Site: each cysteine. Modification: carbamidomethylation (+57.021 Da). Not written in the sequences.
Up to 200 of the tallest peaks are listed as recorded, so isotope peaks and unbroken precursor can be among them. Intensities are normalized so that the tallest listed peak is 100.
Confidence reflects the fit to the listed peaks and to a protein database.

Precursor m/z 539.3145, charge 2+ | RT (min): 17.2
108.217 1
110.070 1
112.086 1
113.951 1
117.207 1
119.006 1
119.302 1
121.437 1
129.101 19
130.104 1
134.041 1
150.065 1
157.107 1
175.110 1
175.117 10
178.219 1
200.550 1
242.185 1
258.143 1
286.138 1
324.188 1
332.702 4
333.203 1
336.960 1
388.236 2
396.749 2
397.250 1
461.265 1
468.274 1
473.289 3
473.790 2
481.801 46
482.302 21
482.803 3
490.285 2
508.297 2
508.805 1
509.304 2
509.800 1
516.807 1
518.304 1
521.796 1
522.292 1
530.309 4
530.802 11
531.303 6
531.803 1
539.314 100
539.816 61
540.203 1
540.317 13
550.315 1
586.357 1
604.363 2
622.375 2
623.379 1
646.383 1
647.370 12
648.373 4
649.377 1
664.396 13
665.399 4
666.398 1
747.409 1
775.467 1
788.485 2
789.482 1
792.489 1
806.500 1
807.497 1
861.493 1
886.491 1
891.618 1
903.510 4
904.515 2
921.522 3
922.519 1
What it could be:
  DGLKPVHRR: near certain
Formula: C46H80N18O12; Calculated monoisotopic mass: 1076.6203 Da; Precursor mass error: -5.4 ppm; Cleavages seen: 6 of 8; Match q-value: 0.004; From protein: DNA gyrase subunit A (gyrA, A5FGR8); Position in protein: 38-46; Organism: Flavobacterium johnsoniae; Order not fixed by the main ion series: G2-L3, P5-V6
Explained peaks: 539.314 [precursor 2+] | 539.816 [precursor 2+ 13C] | 481.801 [y_8 2+] | 482.302 [y_8 2+ 13C] | 540.317 [precursor 2+ 13C2] | 664.396 [y_5] | 647.370 [y_5-NH3] | 530.802 [precursor-NH3 2+] | 175.117 [y_1] | 531.303 [precursor-NH3 2+ 13C] | 648.373 [y_5-NH3 13C] | 903.510 [b_8] | 332.702 [y_5 2+] | 665.399 [y_5 13C] | 530.309 [precursor-H2O 2+] | 482.803 [y_8 2+ 13C2] | 473.289 [y_8-NH3 2+] | 473.790 [y_8-NH3 2+ 13C] | 490.285 [int(PVHR)] | 388.236 [y_6-NH3 2+] | 904.515 [b_8 13C] | 396.749 [y_6 2+] | 333.203 [y_5 2+ 13C] | 531.803 [precursor-NH3 2+ 13C2] | 397.250 [y_6 2+ 13C] | 242.185 [int(LK)] | 792.489 [y_6] | 110.070 [immonium H] | 775.467 [y_6-NH3] | 157.107 [y_1-H2O] | 747.409 [b_7] | 258.143 [a_3] | 468.274 [y_3] | 886.491 [b_8-NH3] | 550.315 [y_4-NH3] | 666.398 [y_5 13C2] | 112.086 [immonium R-NH3] | 649.377 [y_5-NH3 13C2] | 324.188 [y_5-NH3 2+] | 286.138 [b_3]

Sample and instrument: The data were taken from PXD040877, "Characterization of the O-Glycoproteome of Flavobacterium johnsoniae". The sample was sourced from Flavobacterium johnsoniae UW101. Recorded for this sample: strain: UW101; material: soluble fraction; extract: SDS-PAGE gel bands, trypsin digest. Protein digestion was performed with trypsin. Which instrument? Orbitrap Fusion Lumos.